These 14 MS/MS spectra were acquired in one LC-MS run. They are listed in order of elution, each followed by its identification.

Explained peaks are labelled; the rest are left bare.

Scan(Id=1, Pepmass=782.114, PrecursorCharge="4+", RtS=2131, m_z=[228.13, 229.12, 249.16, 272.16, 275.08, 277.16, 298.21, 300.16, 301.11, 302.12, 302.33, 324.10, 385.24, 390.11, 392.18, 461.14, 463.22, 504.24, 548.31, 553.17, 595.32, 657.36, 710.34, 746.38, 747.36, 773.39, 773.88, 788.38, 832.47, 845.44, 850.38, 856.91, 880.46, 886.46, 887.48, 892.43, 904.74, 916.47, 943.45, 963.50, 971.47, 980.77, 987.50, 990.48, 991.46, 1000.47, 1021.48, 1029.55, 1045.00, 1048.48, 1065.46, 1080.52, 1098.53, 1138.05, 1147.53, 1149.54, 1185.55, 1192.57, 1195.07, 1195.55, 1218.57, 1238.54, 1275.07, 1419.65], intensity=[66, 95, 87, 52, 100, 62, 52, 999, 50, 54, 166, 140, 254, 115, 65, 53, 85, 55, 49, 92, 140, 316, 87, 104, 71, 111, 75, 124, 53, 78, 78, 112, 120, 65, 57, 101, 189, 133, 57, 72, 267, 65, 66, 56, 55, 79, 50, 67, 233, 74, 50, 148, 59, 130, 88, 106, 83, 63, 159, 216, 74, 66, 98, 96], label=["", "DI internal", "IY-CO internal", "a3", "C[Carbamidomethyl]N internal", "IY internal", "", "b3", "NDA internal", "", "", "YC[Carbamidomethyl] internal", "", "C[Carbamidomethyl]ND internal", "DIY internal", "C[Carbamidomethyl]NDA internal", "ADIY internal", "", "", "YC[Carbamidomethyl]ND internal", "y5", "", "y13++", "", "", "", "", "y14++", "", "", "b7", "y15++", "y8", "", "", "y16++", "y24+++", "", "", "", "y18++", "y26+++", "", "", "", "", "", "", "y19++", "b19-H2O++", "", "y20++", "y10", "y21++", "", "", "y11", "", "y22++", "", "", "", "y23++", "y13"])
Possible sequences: {"LADIYC[Carbamidomethyl]NDAFGTAHRPHSSMVGEGYSIR as its M+1 isotope": "secure"}

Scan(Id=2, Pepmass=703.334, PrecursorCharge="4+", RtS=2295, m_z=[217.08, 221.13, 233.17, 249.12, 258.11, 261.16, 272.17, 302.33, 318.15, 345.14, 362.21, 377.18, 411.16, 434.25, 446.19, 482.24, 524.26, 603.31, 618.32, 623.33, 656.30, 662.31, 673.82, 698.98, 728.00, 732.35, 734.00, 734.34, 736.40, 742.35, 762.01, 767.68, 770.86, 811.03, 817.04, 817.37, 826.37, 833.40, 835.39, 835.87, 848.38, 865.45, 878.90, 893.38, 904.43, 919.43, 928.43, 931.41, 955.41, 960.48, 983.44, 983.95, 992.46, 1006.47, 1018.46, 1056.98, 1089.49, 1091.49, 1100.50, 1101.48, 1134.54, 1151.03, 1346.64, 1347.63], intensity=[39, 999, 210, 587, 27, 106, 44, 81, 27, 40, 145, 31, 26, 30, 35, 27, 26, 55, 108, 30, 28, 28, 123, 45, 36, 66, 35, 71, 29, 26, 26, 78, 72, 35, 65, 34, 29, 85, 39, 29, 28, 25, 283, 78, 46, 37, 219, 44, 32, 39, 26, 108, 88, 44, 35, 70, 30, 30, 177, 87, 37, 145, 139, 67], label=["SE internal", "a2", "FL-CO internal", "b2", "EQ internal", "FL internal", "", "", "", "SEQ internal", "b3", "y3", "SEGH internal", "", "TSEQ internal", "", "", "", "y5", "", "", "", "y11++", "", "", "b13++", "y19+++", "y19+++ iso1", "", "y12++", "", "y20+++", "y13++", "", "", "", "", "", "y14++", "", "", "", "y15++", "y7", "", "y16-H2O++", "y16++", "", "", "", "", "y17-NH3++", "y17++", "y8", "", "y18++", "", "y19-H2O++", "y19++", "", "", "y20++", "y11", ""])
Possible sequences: {"TFLFTSEQVSEGHPDKIC[Carbamidomethyl]DQISDR as its M+1 isotope": "secure"}

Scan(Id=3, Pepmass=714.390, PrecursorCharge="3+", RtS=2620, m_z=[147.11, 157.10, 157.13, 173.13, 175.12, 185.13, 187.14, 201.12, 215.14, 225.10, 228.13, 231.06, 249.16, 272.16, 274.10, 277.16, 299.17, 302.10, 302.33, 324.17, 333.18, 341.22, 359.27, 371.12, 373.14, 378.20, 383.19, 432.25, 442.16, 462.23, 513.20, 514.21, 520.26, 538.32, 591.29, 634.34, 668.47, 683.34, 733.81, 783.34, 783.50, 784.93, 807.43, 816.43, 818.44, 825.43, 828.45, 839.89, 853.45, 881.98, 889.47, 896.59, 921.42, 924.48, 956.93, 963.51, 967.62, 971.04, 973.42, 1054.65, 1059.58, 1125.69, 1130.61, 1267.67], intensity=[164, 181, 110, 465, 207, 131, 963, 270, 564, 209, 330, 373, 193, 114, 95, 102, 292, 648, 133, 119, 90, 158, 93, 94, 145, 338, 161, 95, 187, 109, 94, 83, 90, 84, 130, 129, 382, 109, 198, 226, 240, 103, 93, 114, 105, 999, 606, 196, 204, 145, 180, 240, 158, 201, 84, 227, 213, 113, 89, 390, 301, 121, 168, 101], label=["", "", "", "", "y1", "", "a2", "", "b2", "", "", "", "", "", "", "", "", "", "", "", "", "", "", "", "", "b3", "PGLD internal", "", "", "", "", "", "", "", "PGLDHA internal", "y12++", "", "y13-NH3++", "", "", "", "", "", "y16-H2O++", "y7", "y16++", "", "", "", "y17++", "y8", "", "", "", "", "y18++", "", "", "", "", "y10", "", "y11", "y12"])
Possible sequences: {"TLYLPGLDHAGIATQSVVER as its M+1 isotope": "probable"}

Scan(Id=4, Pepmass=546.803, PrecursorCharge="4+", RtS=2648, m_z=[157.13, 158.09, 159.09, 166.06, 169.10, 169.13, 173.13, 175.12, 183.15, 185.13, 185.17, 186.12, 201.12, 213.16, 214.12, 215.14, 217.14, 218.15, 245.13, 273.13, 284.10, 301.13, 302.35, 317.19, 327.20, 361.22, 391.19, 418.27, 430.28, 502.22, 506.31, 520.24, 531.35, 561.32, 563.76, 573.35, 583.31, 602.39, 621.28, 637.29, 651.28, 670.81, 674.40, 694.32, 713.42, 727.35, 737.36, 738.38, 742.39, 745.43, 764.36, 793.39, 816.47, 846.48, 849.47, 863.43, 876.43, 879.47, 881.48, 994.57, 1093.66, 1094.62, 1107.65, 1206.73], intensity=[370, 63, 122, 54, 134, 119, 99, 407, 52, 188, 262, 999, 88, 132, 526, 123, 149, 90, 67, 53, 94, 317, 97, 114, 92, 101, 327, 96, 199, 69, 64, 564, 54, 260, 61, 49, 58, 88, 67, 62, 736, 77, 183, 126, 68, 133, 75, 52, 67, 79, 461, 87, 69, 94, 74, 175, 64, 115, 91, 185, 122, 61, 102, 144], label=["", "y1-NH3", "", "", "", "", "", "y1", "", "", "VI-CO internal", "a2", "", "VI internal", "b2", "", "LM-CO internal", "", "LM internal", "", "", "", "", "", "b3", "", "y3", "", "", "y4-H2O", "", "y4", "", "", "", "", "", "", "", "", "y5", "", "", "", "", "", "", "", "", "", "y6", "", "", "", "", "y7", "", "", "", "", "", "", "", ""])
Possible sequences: {"NVIGPVRKDDILVLMESER as its M+1 isotope": "probable"}

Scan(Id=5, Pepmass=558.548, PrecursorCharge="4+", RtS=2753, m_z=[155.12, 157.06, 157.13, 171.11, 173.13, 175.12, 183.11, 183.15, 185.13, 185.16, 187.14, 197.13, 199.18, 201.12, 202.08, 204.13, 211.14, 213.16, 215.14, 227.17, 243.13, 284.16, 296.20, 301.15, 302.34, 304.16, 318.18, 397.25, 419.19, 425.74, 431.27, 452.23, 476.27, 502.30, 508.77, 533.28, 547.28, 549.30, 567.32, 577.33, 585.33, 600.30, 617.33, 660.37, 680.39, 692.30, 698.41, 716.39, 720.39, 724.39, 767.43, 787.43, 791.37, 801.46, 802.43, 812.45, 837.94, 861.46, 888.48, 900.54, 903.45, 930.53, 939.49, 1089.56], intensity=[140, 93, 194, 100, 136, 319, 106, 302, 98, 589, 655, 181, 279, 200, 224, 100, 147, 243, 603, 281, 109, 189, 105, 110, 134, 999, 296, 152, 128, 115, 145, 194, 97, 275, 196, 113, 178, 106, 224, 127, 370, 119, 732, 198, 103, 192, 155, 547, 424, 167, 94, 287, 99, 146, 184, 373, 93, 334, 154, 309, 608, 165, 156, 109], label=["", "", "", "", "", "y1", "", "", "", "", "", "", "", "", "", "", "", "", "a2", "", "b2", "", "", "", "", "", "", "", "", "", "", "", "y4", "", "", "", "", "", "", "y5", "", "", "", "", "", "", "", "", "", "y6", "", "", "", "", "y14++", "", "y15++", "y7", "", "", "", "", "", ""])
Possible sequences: {"ELISNASDALDKLHFTSLTR": "probable"}

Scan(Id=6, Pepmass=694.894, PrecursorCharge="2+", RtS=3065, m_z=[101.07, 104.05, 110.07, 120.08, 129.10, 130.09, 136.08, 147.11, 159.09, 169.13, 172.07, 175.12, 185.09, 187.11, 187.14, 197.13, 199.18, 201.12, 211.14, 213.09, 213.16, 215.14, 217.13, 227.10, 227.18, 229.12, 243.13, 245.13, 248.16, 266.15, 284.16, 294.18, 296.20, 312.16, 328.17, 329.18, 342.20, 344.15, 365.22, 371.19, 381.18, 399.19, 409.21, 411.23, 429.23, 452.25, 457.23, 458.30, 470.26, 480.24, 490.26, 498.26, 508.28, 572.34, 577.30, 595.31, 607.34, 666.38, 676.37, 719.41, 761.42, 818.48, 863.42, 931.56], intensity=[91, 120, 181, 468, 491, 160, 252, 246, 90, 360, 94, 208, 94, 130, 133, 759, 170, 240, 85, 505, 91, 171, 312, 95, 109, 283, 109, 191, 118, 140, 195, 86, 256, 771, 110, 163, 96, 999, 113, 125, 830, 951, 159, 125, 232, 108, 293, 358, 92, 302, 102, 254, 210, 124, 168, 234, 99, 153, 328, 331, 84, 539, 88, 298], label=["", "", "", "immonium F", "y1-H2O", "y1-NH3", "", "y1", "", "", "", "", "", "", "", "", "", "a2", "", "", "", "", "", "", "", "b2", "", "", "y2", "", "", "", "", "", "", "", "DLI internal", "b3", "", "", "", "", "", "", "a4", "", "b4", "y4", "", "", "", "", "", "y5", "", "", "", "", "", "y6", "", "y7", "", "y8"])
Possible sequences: {"LDDLIVFNPLTK as its M+1 isotope": "secure"}

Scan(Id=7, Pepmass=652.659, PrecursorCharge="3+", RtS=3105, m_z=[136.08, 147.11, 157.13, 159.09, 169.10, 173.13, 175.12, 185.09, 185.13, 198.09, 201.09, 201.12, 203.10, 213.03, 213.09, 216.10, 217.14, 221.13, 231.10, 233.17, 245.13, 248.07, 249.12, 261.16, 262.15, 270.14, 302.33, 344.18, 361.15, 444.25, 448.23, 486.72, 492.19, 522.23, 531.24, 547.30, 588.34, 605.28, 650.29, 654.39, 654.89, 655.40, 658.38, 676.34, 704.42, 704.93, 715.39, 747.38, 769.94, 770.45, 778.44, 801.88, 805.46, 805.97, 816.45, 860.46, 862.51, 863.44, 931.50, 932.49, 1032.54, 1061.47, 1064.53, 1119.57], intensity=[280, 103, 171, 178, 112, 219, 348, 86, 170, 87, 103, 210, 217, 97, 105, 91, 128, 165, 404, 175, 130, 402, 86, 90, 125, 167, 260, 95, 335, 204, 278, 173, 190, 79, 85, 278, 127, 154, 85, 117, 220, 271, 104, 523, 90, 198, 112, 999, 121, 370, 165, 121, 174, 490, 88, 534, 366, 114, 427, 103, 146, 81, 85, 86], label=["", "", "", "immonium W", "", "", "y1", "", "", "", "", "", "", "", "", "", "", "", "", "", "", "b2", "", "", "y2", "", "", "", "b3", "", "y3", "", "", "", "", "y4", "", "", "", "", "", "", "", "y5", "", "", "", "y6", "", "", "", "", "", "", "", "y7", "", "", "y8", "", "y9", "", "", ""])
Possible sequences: {"SC[Carbamidomethyl]LM[Oxidation]ISNTTAIAEVWSR as its M+1 isotope": "probable"}

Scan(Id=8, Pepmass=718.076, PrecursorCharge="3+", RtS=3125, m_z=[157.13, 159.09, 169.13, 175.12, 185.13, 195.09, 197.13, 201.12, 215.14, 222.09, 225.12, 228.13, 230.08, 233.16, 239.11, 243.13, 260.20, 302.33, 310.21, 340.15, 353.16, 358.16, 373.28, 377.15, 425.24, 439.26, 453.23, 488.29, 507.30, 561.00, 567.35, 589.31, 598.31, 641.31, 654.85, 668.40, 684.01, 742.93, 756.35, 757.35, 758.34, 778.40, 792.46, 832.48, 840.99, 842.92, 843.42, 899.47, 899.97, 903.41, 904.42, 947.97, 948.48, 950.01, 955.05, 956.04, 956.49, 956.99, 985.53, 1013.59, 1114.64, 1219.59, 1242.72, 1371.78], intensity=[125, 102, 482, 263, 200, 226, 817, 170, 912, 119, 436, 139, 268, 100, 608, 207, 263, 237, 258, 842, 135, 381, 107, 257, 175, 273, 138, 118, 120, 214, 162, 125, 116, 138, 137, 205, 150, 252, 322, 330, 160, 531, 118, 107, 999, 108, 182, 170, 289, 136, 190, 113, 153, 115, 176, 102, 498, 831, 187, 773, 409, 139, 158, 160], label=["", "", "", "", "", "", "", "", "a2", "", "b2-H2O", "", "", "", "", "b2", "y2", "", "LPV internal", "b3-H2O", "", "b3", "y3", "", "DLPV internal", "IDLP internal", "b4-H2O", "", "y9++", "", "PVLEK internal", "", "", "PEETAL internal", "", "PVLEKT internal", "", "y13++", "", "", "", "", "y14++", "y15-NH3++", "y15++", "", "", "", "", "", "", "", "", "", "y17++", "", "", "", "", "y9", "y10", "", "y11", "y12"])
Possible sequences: {"EIDLPVLEKTPEETALILK as its M+1 isotope": "secure"}

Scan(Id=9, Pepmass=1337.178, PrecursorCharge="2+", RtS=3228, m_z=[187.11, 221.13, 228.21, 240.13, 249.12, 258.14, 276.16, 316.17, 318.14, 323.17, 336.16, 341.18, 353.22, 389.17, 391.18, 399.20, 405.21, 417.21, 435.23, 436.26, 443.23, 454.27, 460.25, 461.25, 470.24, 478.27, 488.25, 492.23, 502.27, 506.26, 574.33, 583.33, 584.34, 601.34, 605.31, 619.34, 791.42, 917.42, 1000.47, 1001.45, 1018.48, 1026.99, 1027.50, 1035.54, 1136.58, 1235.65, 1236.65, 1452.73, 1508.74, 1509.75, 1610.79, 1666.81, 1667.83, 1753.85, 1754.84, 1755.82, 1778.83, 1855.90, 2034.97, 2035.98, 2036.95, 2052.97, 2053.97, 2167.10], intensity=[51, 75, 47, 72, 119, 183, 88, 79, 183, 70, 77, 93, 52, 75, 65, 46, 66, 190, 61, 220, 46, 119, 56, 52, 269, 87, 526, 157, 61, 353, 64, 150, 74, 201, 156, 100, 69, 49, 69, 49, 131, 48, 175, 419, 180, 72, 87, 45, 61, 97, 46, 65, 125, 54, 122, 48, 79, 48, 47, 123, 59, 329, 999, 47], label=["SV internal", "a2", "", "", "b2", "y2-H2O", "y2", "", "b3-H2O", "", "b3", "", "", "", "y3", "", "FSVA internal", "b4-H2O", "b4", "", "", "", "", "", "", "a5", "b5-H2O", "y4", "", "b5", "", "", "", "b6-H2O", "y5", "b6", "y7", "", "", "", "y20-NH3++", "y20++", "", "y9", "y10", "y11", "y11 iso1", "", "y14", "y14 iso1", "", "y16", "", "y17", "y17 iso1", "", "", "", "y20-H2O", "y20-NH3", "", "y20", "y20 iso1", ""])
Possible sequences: {"TFSVAIPTTSGTGSEVTPFSVITDEK as its M+2 isotope": "secure"}

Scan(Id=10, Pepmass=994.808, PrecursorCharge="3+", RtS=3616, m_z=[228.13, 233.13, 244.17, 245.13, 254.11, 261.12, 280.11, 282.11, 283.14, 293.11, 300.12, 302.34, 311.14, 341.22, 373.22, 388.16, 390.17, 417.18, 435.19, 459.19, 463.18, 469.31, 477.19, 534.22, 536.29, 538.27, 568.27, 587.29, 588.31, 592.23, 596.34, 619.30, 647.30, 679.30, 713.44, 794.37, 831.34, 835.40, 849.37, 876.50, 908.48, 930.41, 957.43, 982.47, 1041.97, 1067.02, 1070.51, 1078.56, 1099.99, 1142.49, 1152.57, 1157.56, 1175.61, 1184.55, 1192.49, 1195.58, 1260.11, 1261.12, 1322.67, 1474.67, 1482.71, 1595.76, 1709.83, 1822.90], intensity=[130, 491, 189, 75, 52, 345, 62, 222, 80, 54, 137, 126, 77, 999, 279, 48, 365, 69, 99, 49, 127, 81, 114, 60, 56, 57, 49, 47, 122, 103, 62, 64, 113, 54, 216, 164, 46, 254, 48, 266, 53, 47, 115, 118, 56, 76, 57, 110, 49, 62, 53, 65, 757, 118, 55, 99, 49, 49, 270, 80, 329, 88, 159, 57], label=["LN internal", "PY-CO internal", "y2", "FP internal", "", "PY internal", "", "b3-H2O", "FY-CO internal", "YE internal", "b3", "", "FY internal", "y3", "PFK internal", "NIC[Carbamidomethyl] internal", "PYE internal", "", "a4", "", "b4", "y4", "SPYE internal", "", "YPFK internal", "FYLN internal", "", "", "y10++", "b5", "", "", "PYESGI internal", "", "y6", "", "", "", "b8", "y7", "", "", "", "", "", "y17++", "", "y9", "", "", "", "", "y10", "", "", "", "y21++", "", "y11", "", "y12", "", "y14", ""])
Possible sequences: {"DSPYESGIFYLNIC[Carbamidomethyl]FPSDYPFKPPK as its M+1 isotope": "secure"}

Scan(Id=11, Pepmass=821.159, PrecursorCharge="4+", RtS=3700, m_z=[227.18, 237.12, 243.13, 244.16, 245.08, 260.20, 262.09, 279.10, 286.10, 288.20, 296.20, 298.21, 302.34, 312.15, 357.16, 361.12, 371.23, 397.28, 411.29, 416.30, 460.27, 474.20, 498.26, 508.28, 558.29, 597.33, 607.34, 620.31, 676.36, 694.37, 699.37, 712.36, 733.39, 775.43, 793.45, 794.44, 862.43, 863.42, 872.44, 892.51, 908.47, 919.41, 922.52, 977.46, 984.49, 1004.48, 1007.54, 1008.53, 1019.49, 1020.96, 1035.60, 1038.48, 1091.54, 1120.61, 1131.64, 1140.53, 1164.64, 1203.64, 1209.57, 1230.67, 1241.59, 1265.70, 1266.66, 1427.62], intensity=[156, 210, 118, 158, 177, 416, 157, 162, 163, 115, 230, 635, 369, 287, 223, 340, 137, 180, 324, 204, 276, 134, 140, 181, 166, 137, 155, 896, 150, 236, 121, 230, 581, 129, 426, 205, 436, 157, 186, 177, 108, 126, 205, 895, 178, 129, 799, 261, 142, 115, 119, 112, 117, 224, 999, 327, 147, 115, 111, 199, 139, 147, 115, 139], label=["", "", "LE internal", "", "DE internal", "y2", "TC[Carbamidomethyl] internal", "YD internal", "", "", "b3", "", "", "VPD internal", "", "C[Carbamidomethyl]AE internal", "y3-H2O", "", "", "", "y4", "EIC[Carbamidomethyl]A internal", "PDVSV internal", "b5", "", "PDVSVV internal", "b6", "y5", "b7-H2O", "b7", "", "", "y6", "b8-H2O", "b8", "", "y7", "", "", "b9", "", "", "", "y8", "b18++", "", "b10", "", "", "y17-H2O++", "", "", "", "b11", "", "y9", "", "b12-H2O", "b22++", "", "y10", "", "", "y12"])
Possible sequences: {"VPVPDVSVVDLTC[Carbamidomethyl]TLEKDATYDEIC[Carbamidomethyl]AEIK as its M+2 isotope": "secure"}

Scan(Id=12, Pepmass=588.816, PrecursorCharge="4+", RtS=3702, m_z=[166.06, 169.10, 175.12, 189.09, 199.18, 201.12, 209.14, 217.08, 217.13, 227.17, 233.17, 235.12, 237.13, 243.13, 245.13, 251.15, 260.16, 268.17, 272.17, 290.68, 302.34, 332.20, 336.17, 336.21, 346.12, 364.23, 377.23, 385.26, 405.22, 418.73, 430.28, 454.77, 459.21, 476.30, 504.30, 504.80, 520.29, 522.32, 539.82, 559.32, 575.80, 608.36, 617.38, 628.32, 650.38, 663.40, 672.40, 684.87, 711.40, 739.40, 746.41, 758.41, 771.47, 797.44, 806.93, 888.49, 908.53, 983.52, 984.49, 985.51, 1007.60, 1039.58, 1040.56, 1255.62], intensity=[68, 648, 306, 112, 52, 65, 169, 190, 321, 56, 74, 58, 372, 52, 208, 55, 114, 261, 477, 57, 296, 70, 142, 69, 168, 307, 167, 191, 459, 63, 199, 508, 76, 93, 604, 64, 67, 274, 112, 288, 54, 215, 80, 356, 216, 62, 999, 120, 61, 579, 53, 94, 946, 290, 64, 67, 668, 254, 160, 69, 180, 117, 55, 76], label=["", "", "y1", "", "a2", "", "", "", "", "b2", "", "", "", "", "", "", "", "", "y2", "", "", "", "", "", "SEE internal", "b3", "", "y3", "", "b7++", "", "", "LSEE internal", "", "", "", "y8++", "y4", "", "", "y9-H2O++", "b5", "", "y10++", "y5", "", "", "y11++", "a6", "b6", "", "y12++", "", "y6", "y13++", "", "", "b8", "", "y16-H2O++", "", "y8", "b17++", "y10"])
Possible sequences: {"LLHPFMPFLSEELFQHLPR as its M+1 isotope": "secure"}

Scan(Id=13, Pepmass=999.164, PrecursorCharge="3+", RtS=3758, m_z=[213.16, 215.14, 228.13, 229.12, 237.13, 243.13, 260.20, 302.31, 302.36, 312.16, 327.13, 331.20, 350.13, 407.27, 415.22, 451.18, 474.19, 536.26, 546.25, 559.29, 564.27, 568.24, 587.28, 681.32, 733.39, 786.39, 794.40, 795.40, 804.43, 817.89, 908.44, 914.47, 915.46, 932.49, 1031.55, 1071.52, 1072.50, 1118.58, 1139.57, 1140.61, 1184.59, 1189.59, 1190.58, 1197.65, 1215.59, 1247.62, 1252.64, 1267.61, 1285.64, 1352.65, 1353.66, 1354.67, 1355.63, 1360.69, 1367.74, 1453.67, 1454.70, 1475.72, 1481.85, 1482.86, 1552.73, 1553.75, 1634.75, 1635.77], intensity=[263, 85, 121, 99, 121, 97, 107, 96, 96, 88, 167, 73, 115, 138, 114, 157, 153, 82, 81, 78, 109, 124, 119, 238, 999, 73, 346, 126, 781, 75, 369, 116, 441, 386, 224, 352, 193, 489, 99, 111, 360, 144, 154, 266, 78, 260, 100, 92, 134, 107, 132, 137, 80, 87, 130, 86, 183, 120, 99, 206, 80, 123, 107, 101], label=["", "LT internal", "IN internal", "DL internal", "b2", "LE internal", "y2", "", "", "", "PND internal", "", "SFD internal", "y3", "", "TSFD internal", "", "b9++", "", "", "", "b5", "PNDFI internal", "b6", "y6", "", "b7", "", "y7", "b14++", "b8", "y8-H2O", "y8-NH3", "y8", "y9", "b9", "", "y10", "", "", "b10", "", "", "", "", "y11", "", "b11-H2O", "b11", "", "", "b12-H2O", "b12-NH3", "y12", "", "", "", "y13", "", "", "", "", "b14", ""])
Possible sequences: {"VHDTDLINYLTSFDLESVQAPNDFIK as its M+1 isotope": "secure"}

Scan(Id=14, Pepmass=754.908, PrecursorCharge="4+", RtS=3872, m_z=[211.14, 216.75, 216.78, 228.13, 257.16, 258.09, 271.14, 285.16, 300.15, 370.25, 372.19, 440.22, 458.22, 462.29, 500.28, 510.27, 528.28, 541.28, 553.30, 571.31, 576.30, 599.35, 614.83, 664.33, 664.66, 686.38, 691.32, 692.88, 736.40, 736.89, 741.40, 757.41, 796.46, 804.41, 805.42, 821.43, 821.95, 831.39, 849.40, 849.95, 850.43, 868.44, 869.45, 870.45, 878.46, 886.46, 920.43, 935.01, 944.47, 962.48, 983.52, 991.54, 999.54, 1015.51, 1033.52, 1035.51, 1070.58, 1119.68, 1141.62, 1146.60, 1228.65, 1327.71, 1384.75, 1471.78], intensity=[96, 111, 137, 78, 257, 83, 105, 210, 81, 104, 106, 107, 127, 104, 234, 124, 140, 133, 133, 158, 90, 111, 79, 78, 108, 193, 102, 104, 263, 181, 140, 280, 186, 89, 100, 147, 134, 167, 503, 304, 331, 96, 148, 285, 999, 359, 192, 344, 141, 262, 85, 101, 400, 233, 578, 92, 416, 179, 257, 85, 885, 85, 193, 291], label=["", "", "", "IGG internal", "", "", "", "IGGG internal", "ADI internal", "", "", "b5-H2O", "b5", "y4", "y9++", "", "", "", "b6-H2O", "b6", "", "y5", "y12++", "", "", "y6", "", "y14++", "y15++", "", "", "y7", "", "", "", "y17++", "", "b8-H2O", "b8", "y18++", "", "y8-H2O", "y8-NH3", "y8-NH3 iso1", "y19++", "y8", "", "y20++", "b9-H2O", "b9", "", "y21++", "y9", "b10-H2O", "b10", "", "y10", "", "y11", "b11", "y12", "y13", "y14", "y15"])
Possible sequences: {"LASADIYDLAIIGGGISGVSAALEASHTTLK as its M+2 isotope": "secure"}

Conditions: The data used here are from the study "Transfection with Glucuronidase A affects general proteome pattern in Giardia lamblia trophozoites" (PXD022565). Sample source (organism): Giardia duodenalis assemblage B. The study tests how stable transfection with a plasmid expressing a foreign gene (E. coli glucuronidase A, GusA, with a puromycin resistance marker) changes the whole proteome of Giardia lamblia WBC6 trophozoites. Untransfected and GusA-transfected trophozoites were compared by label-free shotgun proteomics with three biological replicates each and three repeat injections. Conditions of this sample: strain: WBC6; material: trophozoites; genotype: wild type (untransfected); medium: modified TYI-S-33. The proteins had been digested by trypsin. Precursors were fragmented using HCD; instrument: Q Exactive HF.